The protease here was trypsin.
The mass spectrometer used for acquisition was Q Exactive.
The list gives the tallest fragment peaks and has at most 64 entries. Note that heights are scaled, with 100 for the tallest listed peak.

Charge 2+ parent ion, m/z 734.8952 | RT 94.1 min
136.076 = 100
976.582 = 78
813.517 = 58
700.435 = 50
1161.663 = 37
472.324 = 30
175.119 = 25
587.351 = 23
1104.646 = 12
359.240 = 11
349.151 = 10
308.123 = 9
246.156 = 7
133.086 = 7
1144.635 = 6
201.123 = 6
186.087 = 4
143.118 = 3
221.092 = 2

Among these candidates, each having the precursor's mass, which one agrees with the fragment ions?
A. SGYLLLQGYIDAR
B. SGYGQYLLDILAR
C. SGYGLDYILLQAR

Answer: B
Matched b and y ion counts: 4 for A, 11 for B and 5 for C.

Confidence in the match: secure
Peak annotations: imm. Y 136.076, y(1) 175.119, int(GQ) 186.087, int(GY) 221.092, y(2) 246.156, b(3) 308.123, int(YGQ) 349.151, y(3) 359.240, y(4) 472.324, y(5) 587.351, y(6) 700.435, y(7) 813.517, y(8) 976.582, y(9) 1104.646, y(10)-NH3 1144.635, y(10) 1161.663